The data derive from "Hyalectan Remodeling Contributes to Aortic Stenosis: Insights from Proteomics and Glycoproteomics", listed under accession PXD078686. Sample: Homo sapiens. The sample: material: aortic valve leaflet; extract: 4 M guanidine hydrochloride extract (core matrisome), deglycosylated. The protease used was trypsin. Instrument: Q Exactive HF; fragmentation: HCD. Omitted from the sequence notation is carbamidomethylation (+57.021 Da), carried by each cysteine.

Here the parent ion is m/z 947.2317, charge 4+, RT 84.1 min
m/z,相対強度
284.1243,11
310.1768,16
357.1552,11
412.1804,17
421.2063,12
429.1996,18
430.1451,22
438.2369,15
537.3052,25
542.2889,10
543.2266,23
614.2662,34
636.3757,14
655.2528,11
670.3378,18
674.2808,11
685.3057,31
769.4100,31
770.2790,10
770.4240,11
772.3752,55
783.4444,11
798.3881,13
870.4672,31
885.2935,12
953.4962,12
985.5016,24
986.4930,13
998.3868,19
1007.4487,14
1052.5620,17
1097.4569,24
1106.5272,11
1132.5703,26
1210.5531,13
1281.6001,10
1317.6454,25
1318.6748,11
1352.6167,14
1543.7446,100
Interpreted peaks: y13 = 1543.7446, y13++ = 772.3752, b7 = 769.4100, b8 = 870.4672, y9 = 1132.5703, y4 = 537.3052, y11 = 1317.6454, y8 = 985.5016, b6 = 670.3378, b4 = 429.1996, int PEGQ = 412.1804, b10-H2O = 1052.5620, y2 = 310.1768, y3 = 438.2369, y5 = 636.3757, b9-H2O = 953.4962, y3-NH3 = 421.2063, y6 = 783.4444, int PEGQFD = 674.2808, int PEG = 284.1243, b5 = 542.2889
Proposed peptides:
1. LGEELQVTTVTQNSVGLSWTVPEGQFDSFVVQYK: 90%
Modified residues: none; Chemical formula: C171H261N41O56; Theoretical neutral mass: 3784.8836 Da; Cleavages seen: 14 of 33; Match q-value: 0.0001; Protein match: Tenascin-X (TNXB, P22105); Location: 1778-1811; Precursor neutral mass: 3784.898 Da; Order not shown by the fragments: L1-E4, T9-V21, P22-E23, G24-Q25, D27-S28, Y33-K34